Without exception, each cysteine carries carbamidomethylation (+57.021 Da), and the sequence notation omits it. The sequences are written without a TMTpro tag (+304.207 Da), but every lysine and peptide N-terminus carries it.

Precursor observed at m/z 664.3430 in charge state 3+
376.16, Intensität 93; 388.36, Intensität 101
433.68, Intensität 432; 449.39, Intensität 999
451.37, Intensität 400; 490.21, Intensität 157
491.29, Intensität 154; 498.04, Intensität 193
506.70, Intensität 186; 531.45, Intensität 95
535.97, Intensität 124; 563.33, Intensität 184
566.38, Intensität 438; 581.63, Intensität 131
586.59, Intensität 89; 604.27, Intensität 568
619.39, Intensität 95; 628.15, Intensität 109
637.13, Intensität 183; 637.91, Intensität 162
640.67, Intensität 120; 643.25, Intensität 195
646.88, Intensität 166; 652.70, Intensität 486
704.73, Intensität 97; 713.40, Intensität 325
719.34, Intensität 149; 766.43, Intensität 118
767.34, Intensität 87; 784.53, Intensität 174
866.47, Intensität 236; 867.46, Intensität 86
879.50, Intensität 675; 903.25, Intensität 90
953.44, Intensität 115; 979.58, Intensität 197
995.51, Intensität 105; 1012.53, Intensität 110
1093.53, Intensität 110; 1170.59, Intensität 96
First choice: WLDM(ox)LNNW(diox)DK
Posterior probability: 90%
Mods: oxidation on M4 and dioxidation on W8 | Matched intensity: 43% | Bonds covered: 7 of 9 | Order taken from the database: W1-D3
Fragment matches: 451.37 (y1); 490.21 (b5 2+); 506.70 (y5 2+); 563.33 (y6 2+); 566.38 (y2); 604.27 (b7 2+ or b2); 637.13 (y7 2+); 713.40 (b8 2+); 719.34 (b3); 766.43 (y3-H2O); 784.53 (y3); 866.47 (b4); 867.46 (b4 13C); 979.58 (b5); 995.51 (y5-NH3); 1012.53 (y5); 1093.53 (b6)

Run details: The sample under study is from Homo sapiens. For digestion, trypsin was used. Mass spectrometer Orbitrap Eclipse, fragmentation CID. MS2 resolution: low (0.5 m/z tolerance).